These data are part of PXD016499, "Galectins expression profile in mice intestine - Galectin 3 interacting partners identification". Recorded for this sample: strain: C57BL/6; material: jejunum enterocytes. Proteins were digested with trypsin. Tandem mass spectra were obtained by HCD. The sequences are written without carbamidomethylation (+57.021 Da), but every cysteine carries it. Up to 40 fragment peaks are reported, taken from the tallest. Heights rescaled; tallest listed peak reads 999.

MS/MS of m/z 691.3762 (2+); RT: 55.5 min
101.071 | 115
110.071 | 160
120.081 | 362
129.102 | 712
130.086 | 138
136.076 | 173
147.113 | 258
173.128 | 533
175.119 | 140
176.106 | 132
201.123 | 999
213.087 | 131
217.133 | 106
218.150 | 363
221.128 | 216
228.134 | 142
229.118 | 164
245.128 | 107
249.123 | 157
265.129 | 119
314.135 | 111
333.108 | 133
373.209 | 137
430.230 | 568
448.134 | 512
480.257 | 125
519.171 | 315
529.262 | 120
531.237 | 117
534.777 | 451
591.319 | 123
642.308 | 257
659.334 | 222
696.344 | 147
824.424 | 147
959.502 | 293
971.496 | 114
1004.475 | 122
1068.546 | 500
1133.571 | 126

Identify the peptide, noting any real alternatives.
TVLPFVNTHPEK
Certainty: 0.99

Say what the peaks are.
y1 = 147.11 | y3 = 373.21 | y7 = 824.42 | y8 = 971.50 | y9 = 1068.55 | y9²⁺ = 534.78 | y10²⁺ = 591.32 | b2 = 201.12 | y1-H2O = 129.10 | y1-NH3 = 130.09 | a2 = 173.13 | internal-PFVNTH = 696.34 | imm(H) = 110.07 | imm(F) = 120.08

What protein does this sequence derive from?
Integrin beta-2 (Itgb2, P11835), residues 176 to 187.